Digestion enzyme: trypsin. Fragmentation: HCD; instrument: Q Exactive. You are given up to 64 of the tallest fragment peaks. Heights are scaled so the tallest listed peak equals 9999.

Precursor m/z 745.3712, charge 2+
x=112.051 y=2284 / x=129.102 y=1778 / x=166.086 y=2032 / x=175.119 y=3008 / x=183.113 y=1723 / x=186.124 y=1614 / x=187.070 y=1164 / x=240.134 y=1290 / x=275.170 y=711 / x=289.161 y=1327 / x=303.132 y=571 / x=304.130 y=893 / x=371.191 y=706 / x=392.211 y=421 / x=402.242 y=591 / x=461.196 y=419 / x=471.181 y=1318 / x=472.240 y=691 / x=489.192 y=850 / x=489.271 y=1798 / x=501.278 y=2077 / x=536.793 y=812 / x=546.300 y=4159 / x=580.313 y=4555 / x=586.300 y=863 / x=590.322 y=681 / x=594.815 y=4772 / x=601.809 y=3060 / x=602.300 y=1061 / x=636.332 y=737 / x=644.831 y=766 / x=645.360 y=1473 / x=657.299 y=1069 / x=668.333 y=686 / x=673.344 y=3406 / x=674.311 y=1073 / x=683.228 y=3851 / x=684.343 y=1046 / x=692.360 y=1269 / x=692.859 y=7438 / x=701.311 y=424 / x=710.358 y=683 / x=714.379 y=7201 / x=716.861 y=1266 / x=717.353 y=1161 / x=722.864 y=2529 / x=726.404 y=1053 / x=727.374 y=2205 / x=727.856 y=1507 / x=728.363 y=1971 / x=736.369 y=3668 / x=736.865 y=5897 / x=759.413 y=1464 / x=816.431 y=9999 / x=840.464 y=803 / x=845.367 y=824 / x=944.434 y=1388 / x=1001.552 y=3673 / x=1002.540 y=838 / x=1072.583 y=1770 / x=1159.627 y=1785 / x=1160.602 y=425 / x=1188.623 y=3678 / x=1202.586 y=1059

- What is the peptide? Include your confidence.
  {"GSGESAK(+57.02)GNVGSINR": "fairly confident, 90%"}

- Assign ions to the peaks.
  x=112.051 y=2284 ? / x=129.102 y=1778 ? / x=166.086 y=2032 ? / x=175.119 y=3008 y1 / x=183.113 y=1723 ? / x=186.124 y=1614 ? / x=187.070 y=1164 internal GE / x=240.134 y=1290 ? / x=275.170 y=711 ? / x=289.161 y=1327 y2 / x=303.132 y=571 ? / x=304.130 y=893 ? / x=371.191 y=706 ? / x=392.211 y=421 ? / x=402.242 y=591 y3 / x=461.196 y=419 a6 / x=471.181 y=1318 b6-H2O / x=472.240 y=691 ? / x=489.192 y=850 b6 / x=489.271 y=1798 y4 / x=501.278 y=2077 y9²⁺ / x=536.793 y=812 y10²⁺ / x=546.300 y=4159 y5 / x=580.313 y=4555 y11²⁺ / x=586.300 y=863 ? / x=590.322 y=681 ? / x=594.815 y=4772 ? / x=601.809 y=3060 ? / x=602.300 y=1061 ? / x=636.332 y=737 ? / x=644.831 y=766 y12²⁺ / x=645.360 y=1473 y6 / x=657.299 y=1069 ? / x=668.333 y=686 ? / x=673.344 y=3406 y13²⁺ / x=674.311 y=1073 b7 / x=683.228 y=3851 ? / x=684.343 y=1046 ? / x=692.360 y=1269 ? / x=692.859 y=7438 ? / x=701.311 y=424 ? / x=710.358 y=683 ? / x=714.379 y=7201 ? / x=716.861 y=1266 y14²⁺ / x=717.353 y=1161 ? / x=722.864 y=2529 ? / x=726.404 y=1053 ? / x=727.374 y=2205 ? / x=727.856 y=1507 ? / x=728.363 y=1971 ? / x=736.369 y=3668 parent-H2O²⁺ / x=736.865 y=5897 parent-NH3²⁺ / x=759.413 y=1464 y7 / x=816.431 y=9999 y8 / x=840.464 y=803 ? / x=845.367 y=824 b9 / x=944.434 y=1388 b10 / x=1001.552 y=3673 y9 / x=1002.540 y=838 ? / x=1072.583 y=1770 y10 / x=1159.627 y=1785 y11 / x=1160.602 y=425 ? / x=1188.623 y=3678 ? / x=1202.586 y=1059 ?